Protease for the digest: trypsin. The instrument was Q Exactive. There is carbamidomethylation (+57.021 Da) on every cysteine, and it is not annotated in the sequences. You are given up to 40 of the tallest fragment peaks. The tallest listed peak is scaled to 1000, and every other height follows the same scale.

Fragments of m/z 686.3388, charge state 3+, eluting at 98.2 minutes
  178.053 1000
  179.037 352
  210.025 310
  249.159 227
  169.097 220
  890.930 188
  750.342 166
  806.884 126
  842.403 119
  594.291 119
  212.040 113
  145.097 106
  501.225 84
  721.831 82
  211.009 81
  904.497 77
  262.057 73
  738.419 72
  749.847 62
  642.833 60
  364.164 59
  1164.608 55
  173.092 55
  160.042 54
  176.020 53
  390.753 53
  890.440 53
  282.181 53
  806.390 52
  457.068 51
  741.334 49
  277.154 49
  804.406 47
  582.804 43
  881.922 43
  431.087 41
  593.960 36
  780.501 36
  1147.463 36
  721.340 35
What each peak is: 364.164 is y3 +CGK | 501.225 is y4 +H | 1147.463 is y9 | 721.831 is y12++ +PVV | 750.342 is y13++ +G | 806.884 is y14++ +I | 842.403 is y15++ +A | 890.930 is y16++ +P | 594.291 is y16+++ | 277.154 is b2 +YL | 741.334 is y13-H2O++ | 881.922 is y16-H2O++ | 249.159 is a2 | 282.181 is int(LPA)
ID: YLPAIGPVVKQDCN[Deamidated]HCGK
P(correct): 70%
Close rivals: YLPAIGPVVKQ[Deamidated]DCNHCGK 15%
These differ only in where the modification sits.